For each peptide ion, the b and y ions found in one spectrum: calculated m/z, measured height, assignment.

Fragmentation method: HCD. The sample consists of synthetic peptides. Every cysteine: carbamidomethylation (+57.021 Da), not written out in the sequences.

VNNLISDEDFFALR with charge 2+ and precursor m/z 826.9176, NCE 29
> 175.119 (2) "y1"
> 214.119 (22) "b2"
> 328.162 (40) "b3"
> 359.240 (2) "y3"
> 441.246 (24) "b4"
> 554.330 (3) "b5"
> 653.377 (9) "y5"
> 768.404 (4) "y6"
> 897.446 (11) "y7"
> 1012.473 (18) "y8"
> 1099.505 (100) "y9"
> 1212.589 (64) "y10"
> 1325.674 (11) "y11"
> 1439.717 (6) "y12"

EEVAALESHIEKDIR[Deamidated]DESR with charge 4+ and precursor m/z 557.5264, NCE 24
> 259.092 (8) "b2"
> 262.151 (2) "y2"
> 358.161 (1) "b3"
> 391.194 (1) "y3"
> 495.915 (5) "y12(3+)"
> 506.221 (3) "y4"
> 538.929 (15) "y13(3+)"
> 574.781 (1) "y9(2+)"
> 576.623 (48) "y14(3+)"
> 600.302 (81) "y15(3+)"
> 623.982 (100) "y16(3+)"
> 631.323 (2) "y10(2+)"
> 657.004 (31) "y17(3+)"
> 663.306 (2) "y5"
> 699.852 (1) "y11(2+)"
> 743.368 (3) "y12(2+)"
> 807.890 (3) "y13(2+)"
> 864.432 (2) "y14(2+)"
> 899.950 (2) "y15(2+)"

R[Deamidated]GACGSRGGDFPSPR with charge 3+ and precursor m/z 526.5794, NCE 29
> 175.119 (2) "y1"
> 228.632 (14) "y4(2+)"
> 272.172 (2) "y2"
> 286.151 (6) "b3"
> 302.166 (3) "y5(2+)"
> 359.204 (4) "y3"
> 456.257 (40) "y4"
> 494.752 (3) "y9(2+)"
> 538.268 (10) "y10(2+)"
> 566.778 (100) "y11(2+)"
> 603.325 (26) "y5"
> 646.794 (99) "y12(2+)"
> 682.312 (40) "y13(2+)"
> 702.310 (2) "b14(2+)"
> 710.823 (72) "y14(2+)"
> 718.352 (2) "y6"
> 832.395 (2) "y8"

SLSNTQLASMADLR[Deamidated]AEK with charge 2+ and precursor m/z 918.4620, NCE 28
> 147.113 (8) "y1"
> 201.123 (20) "b2"
> 276.155 (7) "y2"
> 288.155 (8) "b3"
> 347.193 (36) "y3"
> 402.198 (3) "b4"
> 503.246 (19) "b5"
> 504.278 (14) "y4"
> 617.362 (13) "y5"
> 631.305 (12) "b6"
> 732.389 (14) "y6"
> 744.389 (15) "b7"
> 803.426 (26) "y7"
> 815.426 (7) "b8"
> 934.466 (27) "y8"
> 1021.498 (78) "y9"
> 1092.535 (100) "y10"
> 1205.620 (55) "y11"
> 1333.678 (16) "y12"
> 1434.726 (8) "y13"

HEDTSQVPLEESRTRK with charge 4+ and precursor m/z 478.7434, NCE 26
> 349.641 (2) "b6(2+)"
> 372.544 (19) "y9(3+)"
> 453.244 (1) "y7(2+)"
> 483.183 (3) "b4"
> 509.786 (3) "y8(2+)"
> 558.312 (100) "y9(2+)"
> 570.215 (3) "b5"
> 607.846 (8) "y10(2+)"
> 671.875 (2) "y11(2+)"
> 698.274 (23) "b6"
> 797.342 (4) "b7"

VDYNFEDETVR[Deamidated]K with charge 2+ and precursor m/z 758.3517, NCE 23
> 147.113 (41) "y1"
> 215.103 (43) "b2"
> 304.198 (46) "y2"
> 378.166 (30) "b3"
> 403.266 (17) "y3"
> 492.209 (37) "b4"
> 504.314 (26) "y4"
> 512.751 (3) "y8(2+)"
> 569.772 (8) "y9(2+)"
> 633.357 (17) "y5"
> 639.277 (34) "b5"
> 651.304 (71) "y10(2+)"
> 708.818 (10) "y11(2+)"
> 748.384 (56) "y6"
> 768.320 (13) "b6"
> 877.426 (100) "y7"
> 883.347 (6) "b7"
> 1012.389 (7) "b8"
> 1024.495 (76) "y8"
> 1113.437 (6) "b9"
> 1138.537 (54) "y9"
> 1212.505 (7) "b10"
> 1301.601 (21) "y10"
> 1369.591 (3) "b11"
> 1416.628 (10) "y11"

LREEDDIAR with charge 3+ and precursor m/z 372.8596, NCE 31
> 175.119 (30) "y1"
> 180.124 (2) "y3(2+)"
> 246.156 (100) "y2"
> 264.642 (1) "b4(2+)"
> 270.192 (12) "b2"
> 322.156 (2) "b5(2+)"
> 359.240 (35) "y3"
> 399.235 (9) "b3"
> 474.267 (19) "y4"
> 502.244 (6) "y8(2+)"
> 528.278 (14) "b4"
> 589.294 (6) "y5"
> 643.305 (19) "b5"
> 758.332 (38) "b6"

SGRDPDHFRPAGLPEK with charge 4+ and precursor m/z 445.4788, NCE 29
> 147.113 (25) "y1"
> 187.108 (3) "y3(2+)"
> 208.598 (2) "b4(2+)"
> 276.155 (3) "y2"
> 301.162 (4) "b3"
> 314.638 (3) "b6(2+)"
> 373.208 (17) "y3"
> 383.167 (5) "b7(2+)"
> 384.549 (20) "y10(3+)"
> 416.189 (100) "b4"
> 422.891 (2) "y11(3+)"
> 431.874 (6) "b12(3+)"
> 434.256 (3) "y8(2+)"
> 455.242 (54) "y12(3+)"
> 469.569 (13) "b13(3+)"
> 507.790 (23) "y9(2+)"
> 534.752 (2) "b9(2+)"
> 544.934 (3) "b15(3+)"
> 564.625 (2) "y15(3+)"
> 576.320 (20) "y10(2+)"
> 628.269 (24) "b6"
> 633.833 (11) "y11(2+)"
> 647.308 (43) "b12(2+)"
> 682.359 (2) "y12(2+)"
> 703.850 (72) "b13(2+)"
> 711.404 (3) "y7"